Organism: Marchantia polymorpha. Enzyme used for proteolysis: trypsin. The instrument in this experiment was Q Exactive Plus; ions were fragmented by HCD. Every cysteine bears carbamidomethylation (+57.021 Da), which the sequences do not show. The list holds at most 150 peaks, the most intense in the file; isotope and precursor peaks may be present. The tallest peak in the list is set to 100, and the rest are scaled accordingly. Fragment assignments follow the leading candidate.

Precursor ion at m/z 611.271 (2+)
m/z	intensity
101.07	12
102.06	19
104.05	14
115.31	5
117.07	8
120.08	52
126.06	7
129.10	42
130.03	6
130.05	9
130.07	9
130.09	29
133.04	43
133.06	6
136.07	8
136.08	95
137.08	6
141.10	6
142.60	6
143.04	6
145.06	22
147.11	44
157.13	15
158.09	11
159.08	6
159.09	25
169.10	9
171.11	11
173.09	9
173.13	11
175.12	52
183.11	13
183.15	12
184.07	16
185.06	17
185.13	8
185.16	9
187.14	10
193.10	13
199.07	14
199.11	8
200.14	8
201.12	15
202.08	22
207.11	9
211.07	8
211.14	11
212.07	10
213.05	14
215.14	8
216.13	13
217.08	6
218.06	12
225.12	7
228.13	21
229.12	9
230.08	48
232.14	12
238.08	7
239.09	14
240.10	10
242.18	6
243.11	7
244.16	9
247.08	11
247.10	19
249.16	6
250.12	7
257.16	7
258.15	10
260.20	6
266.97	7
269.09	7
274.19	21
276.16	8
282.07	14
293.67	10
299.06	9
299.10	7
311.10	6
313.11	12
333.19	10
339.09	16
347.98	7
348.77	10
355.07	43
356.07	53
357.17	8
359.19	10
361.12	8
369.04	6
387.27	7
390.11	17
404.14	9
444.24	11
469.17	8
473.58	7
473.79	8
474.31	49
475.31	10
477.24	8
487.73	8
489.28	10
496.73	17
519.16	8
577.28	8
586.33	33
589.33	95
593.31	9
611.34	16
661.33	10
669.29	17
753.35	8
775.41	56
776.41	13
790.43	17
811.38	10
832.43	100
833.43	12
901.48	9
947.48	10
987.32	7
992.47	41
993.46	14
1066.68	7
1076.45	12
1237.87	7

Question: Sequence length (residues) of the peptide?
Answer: Its length is 10 residues.

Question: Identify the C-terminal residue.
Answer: R (arginine).

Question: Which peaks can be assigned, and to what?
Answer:
  175.12 y1 +R
  274.19 y2 +V
  387.27 y3 +I
  474.31 y4 +S
  589.33 y5 +D
  775.41 y6 +W
  832.43 y7 +G
  992.47 y8 +C
  496.73 y8++
  230.08 b2 +DN
  390.11 b3 +C
  158.09 y1-NH3
  257.16 y2-NH3
  487.73 y8-H2O++
  212.07 b2-H2O
  213.05 b2-NH3
  202.08 a2
  519.16 internal-CGWD
  133.04 imm C(cam)
  159.09 imm W
  475.31 y4 M+1
  776.41 y6 M+1
  833.43 y7 M+1

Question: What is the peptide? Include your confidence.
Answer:
1. DNCGWDSIVR, 99%